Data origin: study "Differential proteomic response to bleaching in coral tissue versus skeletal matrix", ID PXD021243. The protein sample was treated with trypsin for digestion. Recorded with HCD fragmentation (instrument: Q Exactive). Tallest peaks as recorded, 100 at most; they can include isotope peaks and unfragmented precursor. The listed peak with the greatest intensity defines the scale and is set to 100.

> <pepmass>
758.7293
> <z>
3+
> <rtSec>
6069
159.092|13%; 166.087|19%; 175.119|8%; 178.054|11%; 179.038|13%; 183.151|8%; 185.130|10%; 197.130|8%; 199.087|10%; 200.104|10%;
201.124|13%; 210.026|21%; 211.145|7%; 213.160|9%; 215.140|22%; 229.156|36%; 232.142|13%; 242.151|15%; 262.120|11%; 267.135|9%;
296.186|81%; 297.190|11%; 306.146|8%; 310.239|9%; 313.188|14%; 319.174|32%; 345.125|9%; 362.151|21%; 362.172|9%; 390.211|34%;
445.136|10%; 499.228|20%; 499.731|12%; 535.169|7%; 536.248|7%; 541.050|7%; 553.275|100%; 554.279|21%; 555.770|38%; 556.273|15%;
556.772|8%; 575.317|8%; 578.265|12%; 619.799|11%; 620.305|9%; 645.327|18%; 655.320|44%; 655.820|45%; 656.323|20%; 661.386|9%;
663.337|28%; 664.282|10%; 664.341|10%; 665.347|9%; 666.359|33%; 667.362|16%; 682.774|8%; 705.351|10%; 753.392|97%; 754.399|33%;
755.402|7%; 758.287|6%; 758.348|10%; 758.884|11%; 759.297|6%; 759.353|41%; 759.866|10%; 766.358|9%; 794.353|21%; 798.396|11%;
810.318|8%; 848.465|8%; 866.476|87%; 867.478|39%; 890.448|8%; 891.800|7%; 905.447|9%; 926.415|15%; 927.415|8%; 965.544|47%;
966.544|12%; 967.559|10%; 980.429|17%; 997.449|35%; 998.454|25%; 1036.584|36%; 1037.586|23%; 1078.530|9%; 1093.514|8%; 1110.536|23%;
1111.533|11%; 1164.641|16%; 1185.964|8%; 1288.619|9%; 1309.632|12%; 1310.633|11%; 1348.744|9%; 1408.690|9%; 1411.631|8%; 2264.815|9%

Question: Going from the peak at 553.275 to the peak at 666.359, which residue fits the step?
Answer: Gap: 113.084 | Match: leucine or isoleucine (L/I) | Residue mass: 113.084

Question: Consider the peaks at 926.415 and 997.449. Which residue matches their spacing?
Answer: That is a gap of 71.034, so it matches alanine (A) (residue mass 71.037).

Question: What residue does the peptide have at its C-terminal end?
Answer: Arginine, written R.

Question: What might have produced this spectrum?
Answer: FNSPAM(+15.99)YVAIQAVLSLYASGR
Reliability: confident
Also possible: none found

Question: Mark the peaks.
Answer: 175.119 y1 | 185.130 internal-AI | 200.104 internal-QA | 201.124 internal-LS | 213.160 internal-VL | 232.142 y2 | 242.151 internal-IQ | 262.120 b2 | 313.188 internal-AIQ | 319.174 y3 | 390.211 y4 | 499.228 b5-H2O | 536.248 y5-NH3 | 553.275 y5 | 554.279 y5 isotope | 578.265 internal-PAM(+15.99)YV | 664.282 b6 | 666.359 y6 | 667.362 y6 isotope | 753.392 y7 | 754.399 y7 isotope | 755.402 y7 2nd isotope | 810.318 b7-NH3 | 848.465 y8-H2O | 866.476 y8 | 867.478 y8 isotope | 926.415 b8 | 927.415 b8 isotope | 965.544 y9 | 966.544 y9 isotope | 980.429 b9-NH3 | 997.449 b9 | 998.454 b9 isotope | 1036.584 y10 | 1037.586 y10 isotope | 1093.514 b10-NH3 | 1110.536 b10 | 1111.533 b10 isotope | 1164.641 y11 | 1309.632 b12 | 1310.633 b12 isotope | 1408.690 b13

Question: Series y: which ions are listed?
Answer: y1, y2, y3, y4, y5, y6, y7, y8, y9, y10 and y11.

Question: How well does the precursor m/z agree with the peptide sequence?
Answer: By calculation the m/z is 758.7244, which means an error of +6.4 ppm.